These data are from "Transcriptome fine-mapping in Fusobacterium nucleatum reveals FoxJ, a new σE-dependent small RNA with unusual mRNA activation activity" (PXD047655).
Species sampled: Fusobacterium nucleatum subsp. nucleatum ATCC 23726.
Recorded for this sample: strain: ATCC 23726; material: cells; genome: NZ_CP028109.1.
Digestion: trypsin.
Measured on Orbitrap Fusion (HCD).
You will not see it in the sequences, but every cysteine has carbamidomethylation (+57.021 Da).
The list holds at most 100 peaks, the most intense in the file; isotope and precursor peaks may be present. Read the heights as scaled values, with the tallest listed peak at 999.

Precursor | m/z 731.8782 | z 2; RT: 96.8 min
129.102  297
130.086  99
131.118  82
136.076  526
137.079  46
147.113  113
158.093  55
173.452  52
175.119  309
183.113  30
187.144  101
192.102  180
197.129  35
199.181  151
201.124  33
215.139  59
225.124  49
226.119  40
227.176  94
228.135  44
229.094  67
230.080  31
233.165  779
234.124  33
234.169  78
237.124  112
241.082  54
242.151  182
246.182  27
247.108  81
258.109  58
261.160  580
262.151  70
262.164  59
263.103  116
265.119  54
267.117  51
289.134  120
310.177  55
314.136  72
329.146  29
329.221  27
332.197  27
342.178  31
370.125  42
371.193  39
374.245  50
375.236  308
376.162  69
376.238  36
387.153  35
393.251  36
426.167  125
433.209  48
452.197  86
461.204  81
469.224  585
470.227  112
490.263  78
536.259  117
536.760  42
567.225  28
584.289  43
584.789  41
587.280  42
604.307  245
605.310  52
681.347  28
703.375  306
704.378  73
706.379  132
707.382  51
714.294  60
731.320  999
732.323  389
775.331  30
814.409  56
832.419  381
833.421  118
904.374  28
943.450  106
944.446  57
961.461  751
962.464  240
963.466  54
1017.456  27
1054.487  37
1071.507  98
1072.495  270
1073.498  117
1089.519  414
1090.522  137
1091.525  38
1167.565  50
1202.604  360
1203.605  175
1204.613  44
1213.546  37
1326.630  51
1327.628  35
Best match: FLLQEEVNDLSR (secure, 99%)
Formula: C64H103N17O22
Monoisotopic mass: 1461.7464 Da
Mass error: -3.1 ppm
Share of listed intensity explained: 56%
Cleavages seen: 10 of 11
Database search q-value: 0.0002
From protein: ATPase (HMPREF0397_1698, D5RER3)
Position in protein: 232-243
Taxon: Fusobacterium nucleatum
Measured neutral mass: 1461.742 Da
Fragment ions: y1-NH3 at 158.093, y1 at 175.119, internal LS-H2O at 183.113, internal LL-CO at 199.181, internal LS at 201.124, internal LL at 227.176, internal ND at 230.080, a2 at 233.165, a2 M+1 at 234.169, internal LQ at 242.151, internal QE at 258.109, b2 at 261.160, y2 at 262.151, b2 M+1 at 262.164, internal VND at 329.146, internal LQE at 371.193, b3 at 374.245, y3 at 375.236, y3 M+1 at 376.238, internal QEE at 387.153, y4 at 490.263, y9-H2O^2 at 536.259, y9-H2O^2 M+1 at 536.760, y5-NH3 at 587.280, y5 at 604.307, y5 M+1 at 605.310, y6 at 703.375, y6 M+1 at 704.378, y7-H2O at 814.409, y7 at 832.419, y7 M+1 at 833.421, y8-H2O at 943.450, y8-H2O M+1 at 944.446, y8 at 961.461, y8 M+1 at 962.464, y8 M+2 at 963.466, b9-NH3 at 1071.507, y9-NH3 at 1072.495, y9-NH3 M+1 at 1073.498, y9 at 1089.519, y9 M+1 at 1090.522, y9 M+2 at 1091.525, y10 at 1202.604, y10 M+1 at 1203.605, y10 M+2 at 1204.613